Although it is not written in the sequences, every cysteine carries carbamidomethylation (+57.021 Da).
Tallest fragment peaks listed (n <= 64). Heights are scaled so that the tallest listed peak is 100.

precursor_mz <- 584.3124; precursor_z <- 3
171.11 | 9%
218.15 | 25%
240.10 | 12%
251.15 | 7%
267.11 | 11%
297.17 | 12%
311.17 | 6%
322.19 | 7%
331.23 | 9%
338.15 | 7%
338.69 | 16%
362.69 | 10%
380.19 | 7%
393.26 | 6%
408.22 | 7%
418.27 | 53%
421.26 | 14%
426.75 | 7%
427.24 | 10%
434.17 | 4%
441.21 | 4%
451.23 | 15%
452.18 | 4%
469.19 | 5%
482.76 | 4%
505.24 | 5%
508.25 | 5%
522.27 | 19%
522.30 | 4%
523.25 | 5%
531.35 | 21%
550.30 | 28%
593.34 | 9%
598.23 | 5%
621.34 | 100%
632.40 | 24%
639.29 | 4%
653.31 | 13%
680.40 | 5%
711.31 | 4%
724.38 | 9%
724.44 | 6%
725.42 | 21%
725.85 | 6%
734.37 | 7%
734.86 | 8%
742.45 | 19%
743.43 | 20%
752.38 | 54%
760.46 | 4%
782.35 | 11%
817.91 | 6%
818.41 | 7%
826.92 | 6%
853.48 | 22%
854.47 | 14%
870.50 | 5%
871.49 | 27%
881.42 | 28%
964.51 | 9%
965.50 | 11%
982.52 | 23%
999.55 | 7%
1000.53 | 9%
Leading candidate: VAIHEAMEQQT[-18.0106]ISIAK
P(correct): 0.40
Observed mass: 1749.915 Da
Fragment assignments:
- 218.15: y2
- 331.23: y3
- 418.27: y4
- 531.35: y5
- 742.45: y7
- 870.50: y8
- 999.55: y9
- 734.37: y13++
- 171.11: b2
- 421.26: b4
- 550.30: b5
- 621.34: b6
- 311.17: b6++
- 752.38: b7
- 881.42: b8
- 441.21: b8++
- 505.24: b9++
- 724.44: y7-H2O
- 725.42: y7-NH3
- 853.48: y8-NH3
- 426.75: y8-H2O++
- 427.24: y8-NH3++
- 982.52: y9-NH3
- 725.85: y13-NH3++
- 817.91: y15-NH3++
- 393.26: a4
- 522.30: a5
- 593.34: a6
- 724.38: a7
- 251.15: internal IH
- 267.11: internal HE
- 322.19: internal AIH
- 338.15: internal HEA
- 380.19: internal IHE
- 451.23: internal AIHE
- 469.19: internal HEAM
- 734.86: y13++ iso1
- 818.41: y15-NH3++ iso1

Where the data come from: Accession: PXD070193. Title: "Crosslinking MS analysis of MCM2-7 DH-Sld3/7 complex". Derived from Saccharomyces cerevisiae. Experimental condition: run type: fraction series; material: purified MCM2-7 double hexamer-Sld3/Sld7 protein complex; treatment: BS3 crosslinking; dose: 5 mM BS3; extract: tryptic peptides, size exclusion enriched crosslinked peptides; fraction: SEC fraction 9. The proteins had been digested by trypsin. What were the spectra measured on? Orbitrap Fusion Lumos.